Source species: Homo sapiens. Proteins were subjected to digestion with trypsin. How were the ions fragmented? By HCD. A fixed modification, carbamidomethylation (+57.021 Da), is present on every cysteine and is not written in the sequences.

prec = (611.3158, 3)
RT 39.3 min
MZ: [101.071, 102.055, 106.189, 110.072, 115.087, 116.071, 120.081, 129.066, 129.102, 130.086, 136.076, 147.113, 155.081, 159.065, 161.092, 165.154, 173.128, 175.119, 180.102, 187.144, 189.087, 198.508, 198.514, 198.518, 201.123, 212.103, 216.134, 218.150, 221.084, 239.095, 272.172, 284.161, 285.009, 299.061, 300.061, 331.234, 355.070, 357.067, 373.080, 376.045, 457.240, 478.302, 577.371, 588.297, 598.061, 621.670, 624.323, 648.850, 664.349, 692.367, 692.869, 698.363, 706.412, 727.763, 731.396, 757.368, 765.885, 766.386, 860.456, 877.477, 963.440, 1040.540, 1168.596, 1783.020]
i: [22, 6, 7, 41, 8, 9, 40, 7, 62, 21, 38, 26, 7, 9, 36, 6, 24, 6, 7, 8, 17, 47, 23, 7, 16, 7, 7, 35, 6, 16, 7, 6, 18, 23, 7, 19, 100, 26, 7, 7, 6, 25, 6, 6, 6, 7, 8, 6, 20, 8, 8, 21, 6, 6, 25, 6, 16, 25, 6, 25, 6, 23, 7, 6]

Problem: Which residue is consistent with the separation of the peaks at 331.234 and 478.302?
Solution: Subtraction gives 147.068, which matches the residue mass of phenylalanine (F) (147.068).

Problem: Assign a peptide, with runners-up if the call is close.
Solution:
* TSIM[+15.9949]SKQYGNEVFLAK [almost certain]

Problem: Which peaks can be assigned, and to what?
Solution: [(101.071, "Imm-Q"), (102.055, "Imm-E"), (120.081, "Imm-F"), (129.102, "y1-H2O"), (130.086, "y1-NH3"), (136.076, "Imm-Y"), (147.113, "y1"), (161.092, "a2"), (189.087, "b2"), (201.123, "y2-NH3"), (218.150, "y2"), (284.161, "b3-H2O"), (331.234, "y3"), (478.302, "y4"), (577.371, "y5"), (648.850, "y11^2"), (692.367, "y12^2"), (692.869, "y12^2 M+1"), (706.412, "y6"), (757.368, "y13-NH3^2"), (765.885, "y13^2"), (766.386, "y13^2 M+1"), (860.456, "y8-NH3"), (877.477, "y8"), (1040.540, "y9"), (1168.596, "y10")]